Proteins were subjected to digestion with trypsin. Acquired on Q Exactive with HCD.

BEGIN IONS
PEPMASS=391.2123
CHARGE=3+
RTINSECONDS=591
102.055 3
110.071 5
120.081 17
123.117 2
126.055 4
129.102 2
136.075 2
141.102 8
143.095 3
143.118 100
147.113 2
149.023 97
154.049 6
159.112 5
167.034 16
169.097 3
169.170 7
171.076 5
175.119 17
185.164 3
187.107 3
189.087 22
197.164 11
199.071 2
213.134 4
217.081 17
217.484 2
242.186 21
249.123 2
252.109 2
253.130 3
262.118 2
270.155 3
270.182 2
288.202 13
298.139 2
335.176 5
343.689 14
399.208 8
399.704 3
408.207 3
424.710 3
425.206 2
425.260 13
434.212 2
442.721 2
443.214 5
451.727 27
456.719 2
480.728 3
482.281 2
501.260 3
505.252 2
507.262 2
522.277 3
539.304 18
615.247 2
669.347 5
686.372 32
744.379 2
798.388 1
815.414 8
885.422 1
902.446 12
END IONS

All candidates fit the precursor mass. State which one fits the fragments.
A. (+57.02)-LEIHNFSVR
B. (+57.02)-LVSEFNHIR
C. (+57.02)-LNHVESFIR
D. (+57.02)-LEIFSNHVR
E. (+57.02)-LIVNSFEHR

The answer is B, (+57.02)-LVSEFNHIR. Matching the b and y ions to the spectrum gives 2 for A, 14 for B, 4 for C, 2 for D and 2 for E.

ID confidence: strong, 90%
Peak labels: 102.055 (immonium E) | 110.071 (immonium H) | 120.081 (immonium F) | 143.118 (a1+) | 159.112 (VS-CO internal) | 169.097 (VS-H2O internal) | 175.119 (y1+) | 187.107 (VS internal) | 189.087 (SE-CO internal) | 199.071 (SE-H2O internal) | 213.134 (y3++) | 217.081 (SE internal) | 242.186 (a2+) | 252.109 (NH internal) | 262.118 (FN internal) | 270.155 (y4++) | 270.182 (b2+) | 288.202 (y2+) | 335.176 (y5-NH3++) | 343.689 (y5++) | 399.208 (y6-H2O++) | 408.207 (y6++) | 425.260 (y3+) | 443.214 (y7-NH3++) | 451.727 (y7++) | 501.260 (y8++) | 522.277 (y4-NH3+) | 539.304 (y4+) | 669.347 (y5-NH3+) | 686.372 (y5+) | 798.388 (y6-NH3+) | 815.414 (y6+) | 885.422 (y7-NH3+) | 902.446 (y7+)